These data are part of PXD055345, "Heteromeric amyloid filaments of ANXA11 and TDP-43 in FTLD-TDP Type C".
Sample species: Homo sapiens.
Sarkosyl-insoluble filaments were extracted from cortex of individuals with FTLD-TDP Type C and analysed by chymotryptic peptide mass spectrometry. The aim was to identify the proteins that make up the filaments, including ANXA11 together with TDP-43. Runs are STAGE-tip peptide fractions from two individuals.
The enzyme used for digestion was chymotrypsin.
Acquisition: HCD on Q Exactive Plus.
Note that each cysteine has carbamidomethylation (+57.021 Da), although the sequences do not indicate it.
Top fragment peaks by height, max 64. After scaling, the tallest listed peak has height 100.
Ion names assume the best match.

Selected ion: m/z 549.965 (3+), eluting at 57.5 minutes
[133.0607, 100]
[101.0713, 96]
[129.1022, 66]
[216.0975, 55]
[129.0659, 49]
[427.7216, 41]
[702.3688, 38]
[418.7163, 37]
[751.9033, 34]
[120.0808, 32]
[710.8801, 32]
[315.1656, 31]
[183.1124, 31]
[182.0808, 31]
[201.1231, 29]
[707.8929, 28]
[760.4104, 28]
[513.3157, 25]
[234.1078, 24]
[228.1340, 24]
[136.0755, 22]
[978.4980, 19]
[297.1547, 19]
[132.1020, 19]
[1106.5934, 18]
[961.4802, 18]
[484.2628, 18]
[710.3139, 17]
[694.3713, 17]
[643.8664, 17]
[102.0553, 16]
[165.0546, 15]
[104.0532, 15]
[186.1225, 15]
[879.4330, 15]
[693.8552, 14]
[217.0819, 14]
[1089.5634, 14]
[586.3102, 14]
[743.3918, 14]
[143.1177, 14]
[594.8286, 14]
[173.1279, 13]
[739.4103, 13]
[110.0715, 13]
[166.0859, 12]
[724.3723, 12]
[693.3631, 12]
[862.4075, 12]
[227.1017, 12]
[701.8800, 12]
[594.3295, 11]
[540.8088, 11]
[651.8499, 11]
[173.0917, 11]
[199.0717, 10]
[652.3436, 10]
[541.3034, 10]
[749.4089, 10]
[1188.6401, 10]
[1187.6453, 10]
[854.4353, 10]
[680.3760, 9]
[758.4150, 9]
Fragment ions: a2 = 101.07 | imm. F = 120.08 | b2 = 129.07 | y1 = 133.06 | internal-VT-28 = 173.13 | internal-VT-18 = 183.11 | internal-VT = 201.12 | y2-18 = 216.10 | y2-17 = 217.08 | b3 = 228.13 | y2 = 234.11 | internal-VTN-18 = 297.15 | internal-VTN = 315.17 | y10-18(2+) = 594.33 | y10-18(2+)+i = 594.83 | y12-18(2+) = 701.88 | y12-17(2+) = 702.37 | b13(2+) = 707.89 | y12(2+) = 710.88 | b14-18(2+) = 749.41 | y13-17(2+) = 751.90 | b14(2+) = 758.42 | y13(2+) = 760.41 | y7-17 = 862.41 | y7 = 879.43 | y8-17 = 961.48 | y8 = 978.50 | y9-17 = 1089.56 | y9 = 1106.59 | y10-18 = 1187.65 | y10-17 = 1188.64
Suggested sequence: GAVTNVKVIRDFNTN [confident, 99%]
Modifications: none
Monoisotopic mass: 1646.8740 Da
Intensity explained: 59%
Bonds covered: 7 of 14
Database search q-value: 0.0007
Neutral mass: 1646.873 Da